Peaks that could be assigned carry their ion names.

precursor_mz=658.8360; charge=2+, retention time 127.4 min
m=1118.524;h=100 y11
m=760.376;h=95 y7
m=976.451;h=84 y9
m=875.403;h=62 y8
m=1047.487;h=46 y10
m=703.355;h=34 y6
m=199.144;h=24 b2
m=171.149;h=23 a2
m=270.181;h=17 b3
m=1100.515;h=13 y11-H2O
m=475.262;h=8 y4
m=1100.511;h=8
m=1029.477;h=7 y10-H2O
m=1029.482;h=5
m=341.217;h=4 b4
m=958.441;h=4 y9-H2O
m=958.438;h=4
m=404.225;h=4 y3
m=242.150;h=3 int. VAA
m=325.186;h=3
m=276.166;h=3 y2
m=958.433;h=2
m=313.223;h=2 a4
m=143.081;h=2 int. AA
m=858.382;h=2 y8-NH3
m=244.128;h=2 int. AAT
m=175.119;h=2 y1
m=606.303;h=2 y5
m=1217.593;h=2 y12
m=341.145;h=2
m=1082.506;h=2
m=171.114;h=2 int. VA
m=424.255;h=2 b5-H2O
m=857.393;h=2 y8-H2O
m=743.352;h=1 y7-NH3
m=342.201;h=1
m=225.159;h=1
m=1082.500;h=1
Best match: VVAATDGPMAQTR
Estimated confidence: 99%
Modified residues: none
Formula: C54H93N17O19S
Precursor mass error: +1.5 ppm
Share of listed intensity explained: 95%
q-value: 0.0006
Protein match: Elongation factor Tu (tuf, A0A6N2SEV4)
Location: 107-119
Protein's organism: Schaalia odontolytica
Measured neutral mass: 1315.657 Da
Termini: one end was not made by the enzyme
Stretches of unproven order: none

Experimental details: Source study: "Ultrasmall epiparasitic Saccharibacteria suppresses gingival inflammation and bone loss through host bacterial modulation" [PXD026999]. Organism of origin: Schaalia odontolytica. The study asks how association with the ultrasmall epibiont Saccharibacteria (TM7) changes its host bacterium Schaalia odontolytica XH001 and its ability to induce periodontal inflammation. Cell wall proteomes of XH001 cultures with and without the TM7 epibiont (5 biological replicates each) were compared by nanoLC-MS/MS. Conditions of this sample: material: cell wall; medium: brain heart infusion (BHI) broth; time: 24 h growth; extract: mutanolysin-released cell wall proteins. Peptides were produced with trypsin as the protease. Data were collected on Orbitrap Fusion.